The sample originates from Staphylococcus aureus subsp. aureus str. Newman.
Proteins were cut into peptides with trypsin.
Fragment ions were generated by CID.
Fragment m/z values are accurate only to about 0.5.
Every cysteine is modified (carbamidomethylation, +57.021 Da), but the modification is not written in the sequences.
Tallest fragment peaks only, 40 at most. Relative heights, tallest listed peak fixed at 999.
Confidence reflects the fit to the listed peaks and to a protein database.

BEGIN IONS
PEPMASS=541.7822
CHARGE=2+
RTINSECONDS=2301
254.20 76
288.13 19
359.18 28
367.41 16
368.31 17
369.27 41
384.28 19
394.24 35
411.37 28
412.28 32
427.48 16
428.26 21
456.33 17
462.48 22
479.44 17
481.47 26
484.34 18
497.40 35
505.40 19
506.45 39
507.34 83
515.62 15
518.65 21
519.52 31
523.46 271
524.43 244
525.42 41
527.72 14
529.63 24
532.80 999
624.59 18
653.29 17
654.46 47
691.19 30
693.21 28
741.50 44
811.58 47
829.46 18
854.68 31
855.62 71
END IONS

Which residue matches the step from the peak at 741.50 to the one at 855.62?
Here the gap is 114.12, a match for asparagine (N) with its residue mass of 114.04.

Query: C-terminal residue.
Lysine (K)

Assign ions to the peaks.
  254.20 y2
  369.27 y3
  411.37 b4-H2O
  412.28 b4-NH3
  428.26 y8++
  484.34 y4
  523.46 y5-H2O
  532.80 prec-H2O++
  654.46 y6
  741.50 y7
  811.58 b8-H2O
  829.46 b8
  855.62 y8

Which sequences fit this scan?
- QVNSLGDDVK(+8) - 0.99

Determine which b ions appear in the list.
b8.

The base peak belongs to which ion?
Assignment for m/z 532.80: prec-H2O++, i.e. the whole peptide after loss of water.

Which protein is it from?
Uncharacterized protein (NWMN_0948, A0A0H3KFN5), residues 93 to 102.

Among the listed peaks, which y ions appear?
y2, y3, y4, y6, y7 and y8.